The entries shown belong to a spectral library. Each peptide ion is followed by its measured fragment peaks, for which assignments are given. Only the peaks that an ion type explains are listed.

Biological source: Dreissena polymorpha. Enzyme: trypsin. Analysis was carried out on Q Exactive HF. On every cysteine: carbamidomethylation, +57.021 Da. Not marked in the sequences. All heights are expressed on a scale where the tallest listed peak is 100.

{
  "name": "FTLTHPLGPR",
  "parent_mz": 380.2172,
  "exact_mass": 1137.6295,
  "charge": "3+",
  "Mz": [86.097, 110.072, 120.081, 175.119, 187.144, 197.129, 211.119, 215.140, 221.104, 221.128, 239.114, 249.124, 270.167, 312.166, 329.194, 334.187, 338.698, 352.197, 389.223, 425.251, 442.278, 445.764, 487.287, 522.306, 539.330, 676.388, 777.439],
  "height": [11, 33, 100, 5, 16, 1, 3, 5, 2, 11, 9, 2, 7, 4, 6, 3, 11, 1, 2, 3, 7, 2, 1, 2, 59, 6, 9],
  "ion": ["L/I immonium", "H immonium", "F immonium", "y1+", "int. TL-CO", "int. TL-H2O", "int. TH-CO", "int. TL", "int. TH-H2O", "a2+", "int. TH", "b2+", "y5++", "y3-NH3+", "y3+", "int. LTH-H2O", "y6++", "int. LTH", "y7++", "y4-NH3+", "y4+", "y8++", "y9-H2O++", "y5-NH3+", "y5+", "y6+", "y7+"]
}
Probability correct: 0.99

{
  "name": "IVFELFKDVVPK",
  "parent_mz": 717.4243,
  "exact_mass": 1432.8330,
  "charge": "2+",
  "Mz": [120.081, 129.102, 130.086, 147.113, 185.165, 213.160, 215.138, 219.148, 226.155, 243.134, 244.166, 247.144, 249.125, 277.119, 376.188, 390.202, 442.265, 489.270, 602.354, 611.348, 685.426, 832.490, 945.567, 992.541, 1091.612, 1190.684, 1221.683],
  "height": [49, 49, 10, 26, 50, 30, 4, 4, 22, 4, 100, 5, 4, 17, 4, 14, 5, 13, 4, 11, 9, 10, 4, 14, 9, 4, 17],
  "ion": ["F immonium", "y1-H2O+", "y1-NH3+", "y1+", "a2+", "b2+", "int. EL-CO", "int. VF-CO", "y2-H2O+", "int. EL", "y2+", "int. VF", "int. FE-CO", "int. FE", "int. VFE", "int. FEL", "int. KDVV", "b4+", "b5+", "y10++", "y6+", "y7+", "y8+", "b8+", "b9+", "b10+", "y10+"]
}
Probability correct: 0.99

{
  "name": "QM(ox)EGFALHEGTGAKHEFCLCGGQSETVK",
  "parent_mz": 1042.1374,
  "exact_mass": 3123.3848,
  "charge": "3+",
  "Mz": [246.181, 259.074, 267.109, 276.102, 347.229, 445.136, 476.271, 563.304, 592.206, 662.256, 663.236, 691.356, 748.369, 775.346, 788.366, 805.400, 826.364, 890.416, 913.389, 948.407, 954.433, 965.447, 1024.464, 1033.476, 1036.131, 1078.513, 1088.987, 1089.469, 1097.987, 1166.528, 1238.559, 1258.586, 1259.093, 1360.629, 1367.588, 1385.613, 1456.663, 1514.669, 1651.693],
  "height": [48, 53, 22, 17, 54, 79, 17, 49, 44, 18, 23, 13, 20, 17, 13, 79, 57, 14, 44, 15, 18, 78, 34, 58, 45, 66, 22, 21, 44, 89, 83, 21, 44, 17, 17, 100, 16, 69, 43],
  "ion": ["y2+", "b2-NH3+", "int. HE", "b2+", "y3+", "b4-NH3+", "y4+", "y5+", "b5-NH3+", "b6-H2O+", "b6-NH3+", "y6+", "y7+", "b7-H2O+", "y8-NH3+", "y8+", "y14++", "y15++", "b8-NH3+", "y9-NH3+", "y17++", "y9+", "y19-H2O++", "y19++", "p-H2O+++", "y10+", "y20-H2O++", "y20-NH3++", "y20++", "y21++", "y11+", "y23++", "y23++ iso1", "y25++", "y12-H2O+", "y12+", "b14-NH3+", "y13+", "y14+"]
}
Probability correct: 0.99

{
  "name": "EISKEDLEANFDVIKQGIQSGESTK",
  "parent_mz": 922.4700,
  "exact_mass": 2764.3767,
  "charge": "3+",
  "Mz": [201.123, 215.139, 216.134, 242.186, 243.133, 248.160, 262.118, 312.155, 335.193, 521.255, 569.294, 573.288, 581.805, 587.302, 608.286, 684.318, 702.333, 719.322, 736.353, 906.453, 911.464, 916.459, 926.443, 944.461, 1015.495, 1016.496, 1017.485, 1034.511, 1090.043, 1129.548, 1145.564, 1154.581, 1162.604, 1275.692, 1373.630, 1391.643, 1392.639, 1489.782],
  "height": [18, 86, 65, 13, 18, 15, 13, 17, 33, 22, 28, 17, 40, 15, 42, 15, 24, 22, 27, 100, 16, 17, 15, 13, 16, 31, 63, 73, 28, 16, 15, 29, 94, 43, 12, 16, 17, 18],
  "ion": ["int. IS", "a2+", "int. SK", "int. IK", "b2+", "y2+", "int. NF", "b3-H2O+", "y3+", "y5+", "b5-H2O+", "y11-NH3++", "y11++", "b5+", "y6+", "b6-H2O+", "b6+", "y7-NH3+", "y7+", "y9+", "y17++", "p-H2O+++", "b8-H2O+", "b8+", "b9+", "y10-H2O+", "y10-NH3+", "y10+", "y20++", "b10+", "y11-NH3+", "y21++", "y11+", "y12+", "b12-H2O+", "b12+", "b12+ iso1", "y14+"]
}
Probability correct: 0.99

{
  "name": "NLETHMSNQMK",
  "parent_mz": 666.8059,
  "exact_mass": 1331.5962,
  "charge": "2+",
  "Mz": [101.071, 102.055, 104.053, 110.071, 129.102, 130.086, 147.112, 200.139, 211.107, 228.133, 278.153, 298.140, 357.174, 438.193, 544.236, 607.283, 738.323, 875.379, 927.383, 976.429, 1055.450, 1105.464],
  "height": [6, 5, 9, 24, 31, 18, 24, 100, 8, 46, 20, 6, 17, 10, 17, 31, 42, 20, 8, 22, 6, 19],
  "ion": ["Q immonium", "E immonium", "M immonium", "H immonium", "y1-H2O+", "y1-NH3+", "y1+", "a2+", "b2-NH3+", "b2+", "y2+", "b5++", "b3+", "y7++", "y9-H2O++", "y5+", "y6+", "y7+", "b8+", "y8+", "b9+", "y9+"]
}
Probability correct: 0.99